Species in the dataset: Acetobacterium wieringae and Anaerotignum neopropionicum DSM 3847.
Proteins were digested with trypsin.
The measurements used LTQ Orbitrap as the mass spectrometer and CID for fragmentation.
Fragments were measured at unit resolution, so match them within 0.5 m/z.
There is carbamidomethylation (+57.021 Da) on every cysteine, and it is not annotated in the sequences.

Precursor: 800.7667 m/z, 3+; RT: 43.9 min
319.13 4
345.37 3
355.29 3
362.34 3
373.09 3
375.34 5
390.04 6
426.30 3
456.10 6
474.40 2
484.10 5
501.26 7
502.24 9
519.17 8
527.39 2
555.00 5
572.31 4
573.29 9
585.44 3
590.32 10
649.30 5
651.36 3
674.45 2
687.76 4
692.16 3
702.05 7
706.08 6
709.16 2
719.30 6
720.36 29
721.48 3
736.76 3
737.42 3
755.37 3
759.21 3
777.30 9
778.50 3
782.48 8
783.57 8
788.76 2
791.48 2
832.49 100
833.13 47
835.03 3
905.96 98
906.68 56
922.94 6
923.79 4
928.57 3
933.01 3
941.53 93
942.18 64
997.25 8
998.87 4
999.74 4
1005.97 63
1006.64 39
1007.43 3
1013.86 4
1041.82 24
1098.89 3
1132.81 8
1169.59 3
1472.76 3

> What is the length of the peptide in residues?
23 amino acid residues.

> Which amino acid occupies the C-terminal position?
R, that is, arginine.

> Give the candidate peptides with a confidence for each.
FGNAEAFGPVLQGIAKPVNDLSR [0.99]

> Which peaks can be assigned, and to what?
| m/z | ion |
|---|---|
| 375.34 | y3 +LSR |
| 928.57 | y8 |
| 1169.59 | y11 +GIA |
| 585.44 | y11++ |
| 649.30 | y12++ +Q |
| 706.08 | y13++ +L |
| 755.37 | y14++ +V |
| 832.49 | y16++ +GP |
| 905.96 | y17++ +F |
| 941.53 | y18++ +A |
| 1005.97 | y19++ +E |
| 1041.82 | y20++ +A |
| 319.13 | b3 +FGN |
| 390.04 | b4 +A |
| 519.17 | b5 +E |
| 590.32 | b6 +A |
| 737.42 | b7 +F |
| 1472.76 | b15 |
| 997.25 | y19-H2O++ |
| 373.09 | b4-NH3 |
| 501.26 | b5-H2O |
| 502.24 | b5-NH3 |
| 573.29 | b6-NH3 |
| 719.30 | b7-H2O |
| 720.36 | b7-NH3 |
| 777.30 | b8-NH3 |
| 721.48 | b7-NH3 M+1 |
| 778.50 | b8-NH3 M+1 |

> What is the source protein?
Phosphate acetyltransferase (pta, A0A136WB98, Anaerotignum neopropionicum), residues 354 to 376.

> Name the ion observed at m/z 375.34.
It is y3 at m/z 375.34: the last 3 residues (LSR), charge 1+.

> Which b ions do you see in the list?
b3, b4, b5, b6, b7 and b15.